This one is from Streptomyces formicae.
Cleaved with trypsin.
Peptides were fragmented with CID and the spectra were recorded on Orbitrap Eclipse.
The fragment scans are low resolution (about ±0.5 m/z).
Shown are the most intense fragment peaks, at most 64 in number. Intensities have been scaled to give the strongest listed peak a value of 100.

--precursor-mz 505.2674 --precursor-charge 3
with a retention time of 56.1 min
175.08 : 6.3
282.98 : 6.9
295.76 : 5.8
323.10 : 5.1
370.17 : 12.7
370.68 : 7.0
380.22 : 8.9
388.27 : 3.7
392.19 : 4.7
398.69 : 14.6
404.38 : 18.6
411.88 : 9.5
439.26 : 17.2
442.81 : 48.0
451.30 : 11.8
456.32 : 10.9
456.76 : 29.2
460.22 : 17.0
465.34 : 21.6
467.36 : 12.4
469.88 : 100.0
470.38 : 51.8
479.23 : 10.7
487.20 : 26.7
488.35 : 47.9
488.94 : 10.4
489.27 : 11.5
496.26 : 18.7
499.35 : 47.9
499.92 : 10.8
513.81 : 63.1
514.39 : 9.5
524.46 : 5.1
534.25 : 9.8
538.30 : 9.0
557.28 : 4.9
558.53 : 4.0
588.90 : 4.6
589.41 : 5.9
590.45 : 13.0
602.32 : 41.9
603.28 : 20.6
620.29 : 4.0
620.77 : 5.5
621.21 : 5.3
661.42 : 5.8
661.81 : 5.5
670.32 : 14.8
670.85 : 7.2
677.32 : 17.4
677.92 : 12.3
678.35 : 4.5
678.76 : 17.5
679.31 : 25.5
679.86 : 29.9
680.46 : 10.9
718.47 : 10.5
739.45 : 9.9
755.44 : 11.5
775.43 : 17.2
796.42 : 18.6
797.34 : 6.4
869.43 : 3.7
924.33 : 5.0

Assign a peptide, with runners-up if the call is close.
(tmtpro)-VWQGHYTYR
Match probability: 99%

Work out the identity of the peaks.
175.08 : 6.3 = y1+
282.98 : 6.9 = unknown
295.76 : 5.8 = unknown
323.10 : 5.1 = unknown
370.17 : 12.7 = y5++
370.68 : 7.0 = unknown
380.22 : 8.9 = unknown
388.27 : 3.7 = b4++
392.19 : 4.7 = unknown
398.69 : 14.6 = y6++
404.38 : 18.6 = b1+
411.88 : 9.5 = unknown
439.26 : 17.2 = y3+
442.81 : 48.0 = unknown
451.30 : 11.8 = unknown
456.32 : 10.9 = unknown
456.76 : 29.2 = b5++
460.22 : 17.0 = unknown
465.34 : 21.6 = unknown
467.36 : 12.4 = unknown
469.88 : 100.0 = unknown
470.38 : 51.8 = unknown
479.23 : 10.7 = unknown
487.20 : 26.7 = unknown
488.35 : 47.9 = unknown
488.94 : 10.4 = unknown
489.27 : 11.5 = unknown
496.26 : 18.7 = unknown
499.35 : 47.9 = parent-H2O+++
499.92 : 10.8 = unknown
513.81 : 63.1 = unknown
514.39 : 9.5 = unknown
524.46 : 5.1 = unknown
534.25 : 9.8 = unknown
538.30 : 9.0 = b6++
557.28 : 4.9 = unknown
558.53 : 4.0 = unknown
588.90 : 4.6 = b7++
589.41 : 5.9 = unknown
590.45 : 13.0 = b2+
602.32 : 41.9 = y4+
603.28 : 20.6 = y4+ isotope
620.29 : 4.0 = unknown
620.77 : 5.5 = unknown
621.21 : 5.3 = unknown
661.42 : 5.8 = b8-H2O++
661.81 : 5.5 = unknown
670.32 : 14.8 = b8++
670.85 : 7.2 = unknown
677.32 : 17.4 = unknown
677.92 : 12.3 = unknown
678.35 : 4.5 = unknown
678.76 : 17.5 = unknown
679.31 : 25.5 = unknown
679.86 : 29.9 = unknown
680.46 : 10.9 = unknown
718.47 : 10.5 = b3+
739.45 : 9.9 = y5+
755.44 : 11.5 = unknown
775.43 : 17.2 = b4+
796.42 : 18.6 = y6+
797.34 : 6.4 = y6+ isotope
869.43 : 3.7 = unknown
924.33 : 5.0 = y7+

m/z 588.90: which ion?
What appears at m/z 588.90 is b7++, namely the first 7 residues (VWQGHYT), charge 2+.